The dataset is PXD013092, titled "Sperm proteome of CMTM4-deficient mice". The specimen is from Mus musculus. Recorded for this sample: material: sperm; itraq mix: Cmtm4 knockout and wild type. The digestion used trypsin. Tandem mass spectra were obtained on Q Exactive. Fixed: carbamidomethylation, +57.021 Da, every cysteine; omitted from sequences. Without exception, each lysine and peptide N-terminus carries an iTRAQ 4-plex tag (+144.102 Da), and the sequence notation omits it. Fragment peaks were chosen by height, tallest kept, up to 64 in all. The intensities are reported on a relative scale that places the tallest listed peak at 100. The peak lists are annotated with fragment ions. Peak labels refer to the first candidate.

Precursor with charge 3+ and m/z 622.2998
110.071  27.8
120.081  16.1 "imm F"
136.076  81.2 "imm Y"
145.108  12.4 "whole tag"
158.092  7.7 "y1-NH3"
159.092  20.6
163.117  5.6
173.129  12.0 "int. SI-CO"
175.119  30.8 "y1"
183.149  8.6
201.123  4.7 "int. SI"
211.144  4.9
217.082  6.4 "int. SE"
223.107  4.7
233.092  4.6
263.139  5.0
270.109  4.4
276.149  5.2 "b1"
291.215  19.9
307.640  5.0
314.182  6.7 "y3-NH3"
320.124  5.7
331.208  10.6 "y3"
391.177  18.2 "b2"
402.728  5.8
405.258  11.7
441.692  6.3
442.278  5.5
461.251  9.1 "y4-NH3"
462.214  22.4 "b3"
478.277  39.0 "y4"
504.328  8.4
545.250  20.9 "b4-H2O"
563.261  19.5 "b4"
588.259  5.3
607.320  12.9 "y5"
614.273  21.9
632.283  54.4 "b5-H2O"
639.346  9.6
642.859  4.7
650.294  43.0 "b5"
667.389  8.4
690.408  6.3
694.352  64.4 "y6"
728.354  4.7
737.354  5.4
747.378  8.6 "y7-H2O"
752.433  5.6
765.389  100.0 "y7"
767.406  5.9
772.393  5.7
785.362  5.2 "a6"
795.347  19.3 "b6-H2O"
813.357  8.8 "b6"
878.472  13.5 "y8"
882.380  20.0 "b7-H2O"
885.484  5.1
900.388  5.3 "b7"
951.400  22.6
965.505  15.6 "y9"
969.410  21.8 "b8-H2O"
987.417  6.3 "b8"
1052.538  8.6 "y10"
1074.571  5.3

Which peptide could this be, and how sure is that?
MDATSYSSIASEFGVR, near certain